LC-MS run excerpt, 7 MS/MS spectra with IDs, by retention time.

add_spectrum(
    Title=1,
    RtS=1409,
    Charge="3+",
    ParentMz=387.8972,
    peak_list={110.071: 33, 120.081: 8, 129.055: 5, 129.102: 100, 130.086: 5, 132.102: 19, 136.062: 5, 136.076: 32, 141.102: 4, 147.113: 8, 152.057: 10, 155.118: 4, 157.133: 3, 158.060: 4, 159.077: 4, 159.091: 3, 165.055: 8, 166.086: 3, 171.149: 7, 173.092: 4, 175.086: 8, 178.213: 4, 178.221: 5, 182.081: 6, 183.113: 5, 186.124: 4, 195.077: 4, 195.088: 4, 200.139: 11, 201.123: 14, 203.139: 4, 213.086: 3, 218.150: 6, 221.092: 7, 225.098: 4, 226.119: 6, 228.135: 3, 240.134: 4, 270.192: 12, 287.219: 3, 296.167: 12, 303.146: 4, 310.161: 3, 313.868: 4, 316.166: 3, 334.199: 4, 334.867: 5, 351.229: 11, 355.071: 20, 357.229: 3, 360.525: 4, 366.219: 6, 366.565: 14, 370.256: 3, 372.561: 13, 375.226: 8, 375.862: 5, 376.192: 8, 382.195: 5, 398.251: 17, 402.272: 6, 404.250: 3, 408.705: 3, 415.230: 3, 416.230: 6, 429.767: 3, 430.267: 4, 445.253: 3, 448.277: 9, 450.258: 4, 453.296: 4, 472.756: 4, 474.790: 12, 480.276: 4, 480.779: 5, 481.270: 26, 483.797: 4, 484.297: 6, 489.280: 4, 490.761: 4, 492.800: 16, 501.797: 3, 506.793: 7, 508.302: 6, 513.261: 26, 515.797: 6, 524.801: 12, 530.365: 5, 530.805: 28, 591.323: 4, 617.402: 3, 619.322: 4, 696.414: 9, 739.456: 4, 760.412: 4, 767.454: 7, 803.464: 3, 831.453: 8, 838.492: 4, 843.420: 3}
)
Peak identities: 132.102 (y1+ +I), 203.139 (y2+ +A), 402.272 (y4+ +AK), 530.365 (y5+ +K), 617.402 (y6+ +S), 270.192 (b2+ +RL), 398.251 (b3+ +Q), 760.412 (b6+ +M(+15.99)SK), 831.453 (b7+ +A), 416.230 (b7++), 480.276 (b8++ +K), 515.797 (b9++ +A), 696.414 (b6-CH4SO+), 767.454 (b7-CH4SO+), 506.793 (b9-H2O++), 370.256 (a3+), 366.565 (precursor-CH4SO+++)
Putative peptide: RLQM(+15.99)SKAKAI
Match confidence: 90%
Neutral mass: 1160.670 Da
Order not shown by the fragments: R1-L2

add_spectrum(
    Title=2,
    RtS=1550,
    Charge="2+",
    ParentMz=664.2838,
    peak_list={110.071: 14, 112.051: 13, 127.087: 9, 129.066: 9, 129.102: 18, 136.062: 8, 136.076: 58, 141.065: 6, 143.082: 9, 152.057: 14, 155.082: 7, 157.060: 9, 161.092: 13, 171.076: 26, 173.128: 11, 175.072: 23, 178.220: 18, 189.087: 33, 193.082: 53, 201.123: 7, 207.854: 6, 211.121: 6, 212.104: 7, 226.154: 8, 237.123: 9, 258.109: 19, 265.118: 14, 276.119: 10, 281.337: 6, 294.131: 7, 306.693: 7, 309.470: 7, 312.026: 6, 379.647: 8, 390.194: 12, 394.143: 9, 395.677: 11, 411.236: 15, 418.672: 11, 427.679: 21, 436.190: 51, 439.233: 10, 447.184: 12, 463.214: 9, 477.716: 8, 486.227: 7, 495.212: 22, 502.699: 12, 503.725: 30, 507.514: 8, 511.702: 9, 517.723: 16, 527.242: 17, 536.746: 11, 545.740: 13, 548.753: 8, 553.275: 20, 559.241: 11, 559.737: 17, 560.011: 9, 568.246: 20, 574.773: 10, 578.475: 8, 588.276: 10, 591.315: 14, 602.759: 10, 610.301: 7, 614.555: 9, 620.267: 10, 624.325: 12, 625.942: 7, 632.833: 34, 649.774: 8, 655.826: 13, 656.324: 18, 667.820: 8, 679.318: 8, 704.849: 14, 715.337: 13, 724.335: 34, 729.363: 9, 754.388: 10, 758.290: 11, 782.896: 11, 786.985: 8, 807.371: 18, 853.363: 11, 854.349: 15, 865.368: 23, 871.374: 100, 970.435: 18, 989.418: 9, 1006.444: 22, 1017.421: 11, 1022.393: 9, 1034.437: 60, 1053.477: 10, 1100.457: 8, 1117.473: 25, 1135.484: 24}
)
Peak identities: 193.082 (y2+ +SS), 294.131 (y3+ +T), 201.123 (b2+ +LS), 439.233 (b4+ +TH), 553.275 (b5+ +N), 724.335 (b7+ +GN), 871.374 (b8+ +M(+15.99)), 436.190 (b8++), 1034.437 (b9+ +Y), 517.723 (b9++), 1135.484 (b10+ +T), 568.246 (b10++), 175.072 (y2-H2O+), 276.119 (y3-H2O+), 807.371 (b8-CH4SO+), 853.363 (b8-H2O+), 854.349 (b8-NH3+), 427.679 (b8-NH3++), 970.435 (b9-CH4SO+), 1117.473 (b10-H2O+), 559.241 (b10-H2O++), 559.737 (b10-NH3++), 602.759 (b11-H2O++), 173.128 (a2+), 411.236 (a4+), 1006.444 (a9+), 161.092 (ST-CO internal), 171.076 (ST-H2O internal), 189.087 (ST internal), 237.123 (YT-CO internal), 265.118 (YT internal), 110.071 (imm. H), 136.076 (imm. Y)
Putative peptide: LSTHNGNM(+15.99)YTSS
Match confidence: 99%
Protein: Hydroxymethylglutaryl-CoA synthase, mitochondrial (HMGCS2, P54868)
Location: 374-385
Taxon: Homo sapiens
Neutral mass: 1326.553 Da
Order not shown by the fragments: L1-S2, T3-H4, G6-N7

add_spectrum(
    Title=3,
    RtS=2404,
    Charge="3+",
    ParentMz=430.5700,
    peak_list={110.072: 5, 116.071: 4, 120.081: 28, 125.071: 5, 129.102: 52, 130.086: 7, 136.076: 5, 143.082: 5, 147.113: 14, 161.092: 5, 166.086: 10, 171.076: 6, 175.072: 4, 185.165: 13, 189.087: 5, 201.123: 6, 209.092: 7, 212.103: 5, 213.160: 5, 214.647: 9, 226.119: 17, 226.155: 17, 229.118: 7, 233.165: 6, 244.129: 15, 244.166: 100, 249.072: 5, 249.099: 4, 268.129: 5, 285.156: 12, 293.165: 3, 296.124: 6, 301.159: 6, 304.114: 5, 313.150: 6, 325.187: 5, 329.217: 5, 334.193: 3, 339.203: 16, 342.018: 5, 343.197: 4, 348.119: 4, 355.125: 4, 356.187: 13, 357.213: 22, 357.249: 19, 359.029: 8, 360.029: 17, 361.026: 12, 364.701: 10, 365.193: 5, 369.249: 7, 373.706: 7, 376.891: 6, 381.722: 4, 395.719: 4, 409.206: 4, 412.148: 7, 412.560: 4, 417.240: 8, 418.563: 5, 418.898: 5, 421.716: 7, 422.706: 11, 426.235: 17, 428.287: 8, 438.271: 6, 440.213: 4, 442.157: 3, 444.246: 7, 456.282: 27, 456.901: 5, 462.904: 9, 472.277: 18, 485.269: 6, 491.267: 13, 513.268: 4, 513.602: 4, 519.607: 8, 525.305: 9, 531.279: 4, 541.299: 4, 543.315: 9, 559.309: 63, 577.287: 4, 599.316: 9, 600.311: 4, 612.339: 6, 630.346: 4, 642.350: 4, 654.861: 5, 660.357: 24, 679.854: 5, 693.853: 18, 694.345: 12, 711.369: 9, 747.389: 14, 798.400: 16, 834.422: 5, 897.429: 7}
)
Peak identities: 147.113 (y1+ +K), 244.166 (y2+ +P), 357.249 (y3+ +L), 472.277 (y4+ +D), 559.309 (y5+ +S), 660.357 (y6+ +T), 747.389 (y7+ +S), 834.422 (y8+ +S), 244.129 (b2+ +DK), 357.213 (b3+ +L), 456.282 (b4+ +V), 543.315 (b5+ +S), 630.346 (b6+ +S), 129.102 (y1-H2O+), 130.086 (y1-NH3+), 226.155 (y2-H2O+), 541.299 (y5-H2O+), 642.350 (y6-H2O+), 365.193 (y7-H2O++), 226.119 (b2-H2O+), 339.203 (b3-H2O+), 438.271 (b4-H2O+), 525.305 (b5-H2O+), 612.339 (b6-H2O+), 329.217 (a3+), 428.287 (a4+), 161.092 (ST-CO internal), 171.076 (ST-H2O internal), 175.072 (SS internal), 185.165 (LV-CO internal), 189.087 (ST internal), 201.123 (DL-CO internal), 213.160 (LV internal), 229.118 (DL internal), 304.114 (TSD internal)
Putative peptide: DKLVSSTSDLPK
Match confidence: 99%
Protein: Hydroxymethylglutaryl-CoA synthase, mitochondrial (HMGCS2, P54868)
Location: 436-447
Taxon: Homo sapiens
Neutral mass: 1288.688 Da
Order not shown by the fragments: D1-K2

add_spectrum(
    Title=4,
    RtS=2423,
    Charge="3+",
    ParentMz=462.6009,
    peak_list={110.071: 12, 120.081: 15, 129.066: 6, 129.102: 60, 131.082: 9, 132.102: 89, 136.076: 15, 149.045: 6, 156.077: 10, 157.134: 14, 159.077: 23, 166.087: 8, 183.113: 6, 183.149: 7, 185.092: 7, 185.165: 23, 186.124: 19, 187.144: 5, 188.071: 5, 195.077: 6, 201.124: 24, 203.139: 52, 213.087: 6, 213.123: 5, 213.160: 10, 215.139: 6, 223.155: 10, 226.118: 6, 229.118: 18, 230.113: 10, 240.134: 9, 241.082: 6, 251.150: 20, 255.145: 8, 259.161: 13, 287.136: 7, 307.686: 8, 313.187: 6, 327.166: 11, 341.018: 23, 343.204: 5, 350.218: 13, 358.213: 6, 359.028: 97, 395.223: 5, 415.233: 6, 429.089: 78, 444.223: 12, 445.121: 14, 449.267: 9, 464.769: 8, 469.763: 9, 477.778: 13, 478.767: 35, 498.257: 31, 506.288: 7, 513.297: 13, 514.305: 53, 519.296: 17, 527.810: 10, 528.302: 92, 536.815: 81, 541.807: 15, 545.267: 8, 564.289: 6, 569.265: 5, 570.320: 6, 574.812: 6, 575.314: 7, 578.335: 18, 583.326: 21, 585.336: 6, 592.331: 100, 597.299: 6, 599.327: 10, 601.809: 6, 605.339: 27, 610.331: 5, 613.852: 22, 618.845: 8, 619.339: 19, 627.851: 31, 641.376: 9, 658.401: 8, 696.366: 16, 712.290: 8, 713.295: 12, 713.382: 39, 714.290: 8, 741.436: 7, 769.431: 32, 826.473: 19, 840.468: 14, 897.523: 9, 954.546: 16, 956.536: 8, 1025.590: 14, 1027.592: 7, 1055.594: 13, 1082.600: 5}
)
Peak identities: 132.102 (y1+ +L), 203.139 (y2+ +A), 159.077 (b2+ +TG), 230.113 (b3+ +A), 287.136 (b4+ +G), 415.233 (b5+ +K), 585.336 (b7+ +GI), 956.536 (b11+), 478.767 (b11++), 1055.594 (b12+ +V), 528.302 (b12++), 592.331 (b13++ +Q), 627.851 (b14++ +A), 313.187 (y3-H2O+), 570.320 (y6-H2O+), 897.523 (y9-NH3+), 954.546 (y10-NH3+), 477.778 (y10-NH3++), 469.763 (b11-H2O++), 519.296 (b12-H2O++), 583.326 (b13-H2O++), 618.845 (b14-H2O++), 619.339 (b14-NH3++), 131.082 (a2+)
Putative peptide: TGAGKGIGRGTVQAL
Match confidence: 99%
Protein: L-xylulose reductase (DCXR, Q7Z4W1)
Location: 13-27
Taxon: Homo sapiens
Neutral mass: 1384.781 Da
Order not shown by the fragments: T1-G2, G6-I7, G8-T11

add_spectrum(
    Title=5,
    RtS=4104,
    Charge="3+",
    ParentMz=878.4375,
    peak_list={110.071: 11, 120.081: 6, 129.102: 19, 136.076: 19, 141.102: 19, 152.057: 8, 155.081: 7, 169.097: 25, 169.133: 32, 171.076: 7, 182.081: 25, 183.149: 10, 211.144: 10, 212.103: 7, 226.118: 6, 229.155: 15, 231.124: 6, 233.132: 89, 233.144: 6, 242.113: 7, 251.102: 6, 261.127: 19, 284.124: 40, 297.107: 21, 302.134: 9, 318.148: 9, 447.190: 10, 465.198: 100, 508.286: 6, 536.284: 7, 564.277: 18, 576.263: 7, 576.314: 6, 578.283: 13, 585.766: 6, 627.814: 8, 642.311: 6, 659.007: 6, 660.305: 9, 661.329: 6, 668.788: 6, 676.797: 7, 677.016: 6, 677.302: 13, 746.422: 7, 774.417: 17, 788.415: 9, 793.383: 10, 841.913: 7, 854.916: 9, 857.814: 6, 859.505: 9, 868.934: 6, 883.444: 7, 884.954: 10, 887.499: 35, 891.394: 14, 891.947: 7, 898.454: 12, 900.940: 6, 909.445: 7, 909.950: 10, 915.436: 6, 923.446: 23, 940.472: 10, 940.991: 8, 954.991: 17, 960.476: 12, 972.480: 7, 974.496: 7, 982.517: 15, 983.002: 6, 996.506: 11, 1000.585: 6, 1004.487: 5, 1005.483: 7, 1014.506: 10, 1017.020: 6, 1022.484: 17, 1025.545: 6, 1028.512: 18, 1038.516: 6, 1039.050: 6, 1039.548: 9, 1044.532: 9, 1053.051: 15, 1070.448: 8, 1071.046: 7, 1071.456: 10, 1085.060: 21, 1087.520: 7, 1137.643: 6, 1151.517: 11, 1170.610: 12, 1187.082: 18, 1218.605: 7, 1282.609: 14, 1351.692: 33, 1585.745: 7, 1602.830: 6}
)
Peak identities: 182.081 (y1+ +Y), 297.107 (y2+ +D), 465.198 (y4+ +PA), 578.283 (y5+ +I), 788.415 (y7+ +PI), 627.814 (y11++), 1351.692 (y12+ +P), 1187.082 (y21++), 261.127 (b2+ +M(+15.99)I), 318.148 (b3+ +G), 447.190 (b4+ +E), 660.305 (b6+ +NV), 1282.609 (b11+), 854.916 (b15++), 923.446 (b16++ +H), 1028.512 (b18++ +PI), 1085.060 (b19++ +I), 1022.484 (y9-H2O+), 1151.517 (b10-H2O+), 576.263 (b10-H2O++), 1218.605 (b11-CH4SO+), 233.132 (a2+), 141.102 (PA-CO internal), 169.097 (PA internal), 183.149 (LP-CO internal), 211.144 (LP internal), 284.124 (PAD internal), 508.286 (EKHL internal), 564.277 (PTLDH internal), 661.329 (PTLDHP internal), 110.071 (imm. H), 136.076 (imm. Y)
Putative peptide: M(+15.99)IGENVDEKHLPTLDHPIIPADY
Match confidence: 99%
Protein: Carbamoyl-phosphate synthase [ammonia], mitochondrial (CPS1, P31327)
Location: 1283-1305
Taxon: Homo sapiens
Neutral mass: 2632.291 Da
Order not shown by the fragments: M1-I2, N5-V6, D7-L11, T13-D15, P17-I18, P20-A21

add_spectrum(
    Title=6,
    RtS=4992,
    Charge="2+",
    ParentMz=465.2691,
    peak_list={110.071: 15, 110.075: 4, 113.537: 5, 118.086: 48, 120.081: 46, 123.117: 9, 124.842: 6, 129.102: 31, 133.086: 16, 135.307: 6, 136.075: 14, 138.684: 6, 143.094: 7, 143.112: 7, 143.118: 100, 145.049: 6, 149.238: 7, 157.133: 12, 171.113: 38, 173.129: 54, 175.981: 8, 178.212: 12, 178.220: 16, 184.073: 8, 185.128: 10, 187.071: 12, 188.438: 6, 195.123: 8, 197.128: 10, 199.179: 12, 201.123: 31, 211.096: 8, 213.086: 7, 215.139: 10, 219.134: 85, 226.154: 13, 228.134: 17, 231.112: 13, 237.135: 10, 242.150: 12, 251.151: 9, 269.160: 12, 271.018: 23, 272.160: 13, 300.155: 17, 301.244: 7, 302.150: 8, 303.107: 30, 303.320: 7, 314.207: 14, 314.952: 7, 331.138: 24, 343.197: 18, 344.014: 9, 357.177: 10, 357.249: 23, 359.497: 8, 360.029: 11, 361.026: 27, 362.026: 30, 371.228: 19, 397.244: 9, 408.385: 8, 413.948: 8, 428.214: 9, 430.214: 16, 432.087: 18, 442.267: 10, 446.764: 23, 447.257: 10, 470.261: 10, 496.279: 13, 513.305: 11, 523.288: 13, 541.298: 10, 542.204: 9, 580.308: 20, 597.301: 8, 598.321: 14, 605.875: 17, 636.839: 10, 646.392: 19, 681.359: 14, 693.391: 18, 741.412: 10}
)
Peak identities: 118.086 (y1+ +V), 219.134 (y2+ +T), 171.113 (b2+ +GL), 228.134 (b3+ +G), 357.177 (b4+ +E), 470.261 (b5+ +L), 541.298 (b6+ +A), 598.321 (b7+ +G), 201.123 (y2-H2O+), 314.207 (y3-H2O+), 371.228 (y4-H2O+), 442.267 (y5-H2O+), 741.412 (y8-H2O+), 523.288 (b6-H2O+), 580.308 (b7-H2O+), 693.391 (b8-H2O+), 143.118 (a2+), 513.305 (a6+), 242.150 (LAG internal), 272.160 (GLT internal), 300.155 (LGE internal), 343.197 (AGLT internal)
Putative peptide: GLGELAGLTV
Match confidence: 99%
Protein: Striatin (STRN, O43815)
Location: 422-431
Taxon: Homo sapiens
Neutral mass: 928.524 Da
Order not shown by the fragments: G1-L2

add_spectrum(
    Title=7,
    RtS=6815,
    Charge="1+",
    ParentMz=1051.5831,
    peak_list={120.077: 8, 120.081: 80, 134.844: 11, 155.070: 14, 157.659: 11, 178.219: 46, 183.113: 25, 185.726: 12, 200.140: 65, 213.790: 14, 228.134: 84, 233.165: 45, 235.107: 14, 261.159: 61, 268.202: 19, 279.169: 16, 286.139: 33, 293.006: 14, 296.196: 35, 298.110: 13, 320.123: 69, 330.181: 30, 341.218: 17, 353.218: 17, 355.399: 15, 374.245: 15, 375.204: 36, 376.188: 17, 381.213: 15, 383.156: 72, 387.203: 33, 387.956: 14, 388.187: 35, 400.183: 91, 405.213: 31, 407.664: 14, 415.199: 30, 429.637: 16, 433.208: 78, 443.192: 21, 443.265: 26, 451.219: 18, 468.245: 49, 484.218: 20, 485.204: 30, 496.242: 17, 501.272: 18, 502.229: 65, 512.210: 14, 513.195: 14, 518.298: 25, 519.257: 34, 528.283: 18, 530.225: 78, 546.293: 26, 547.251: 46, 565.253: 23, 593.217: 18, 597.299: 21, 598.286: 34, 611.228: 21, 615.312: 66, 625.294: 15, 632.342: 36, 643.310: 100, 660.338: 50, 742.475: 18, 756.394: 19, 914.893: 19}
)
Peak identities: 279.169 (y2+ +FL), 228.134 (b2+ +NL), 400.183 (b4+ +GD), 547.251 (b5+ +F), 660.338 (b6+ +L), 261.159 (y2-H2O+), 374.245 (y3-H2O+), 383.156 (b4-NH3+), 530.225 (b5-NH3+), 643.310 (b6-NH3+), 756.394 (b7-NH3+), 200.140 (a2+), 519.257 (a5+), 632.342 (a6+), 286.139 (LGD internal), 320.123 (GDF internal), 376.188 (DFL internal), 433.208 (LGDF internal), 120.081 (imm. F)
Putative peptide: NLGDFLIFL
Match confidence: 98%
Protein: Ubiquitin conjugation factor E4 A (UBE4A, Q14139)
Location: 631-639
Taxon: Homo sapiens
Neutral mass: 1050.576 Da
Order not shown by the fragments: N1-L2, G3-D4, F8-L9

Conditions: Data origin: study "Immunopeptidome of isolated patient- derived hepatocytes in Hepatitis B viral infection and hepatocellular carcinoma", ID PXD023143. Species sampled: Homo sapiens. The study maps HLA class I peptides presented by primary hepatocytes isolated from liver tissue of patients with HBV infection and/or hepatocellular carcinoma, to find HBV-derived and tumour-associated antigen peptides for immunotherapy. Hepatocytes from tumour-free and tumour tissues were isolated without perfusion, HLA-I complexes were immunoprecipitated, and the eluted peptides were identified by LC-MS/MS. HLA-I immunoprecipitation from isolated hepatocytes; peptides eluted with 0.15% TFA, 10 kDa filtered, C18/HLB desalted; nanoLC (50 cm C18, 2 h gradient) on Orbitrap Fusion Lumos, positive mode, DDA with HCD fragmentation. No digest: the peptides were measured without adding a protease. MS instrument: Orbitrap Fusion Lumos | fragmentation: HCD.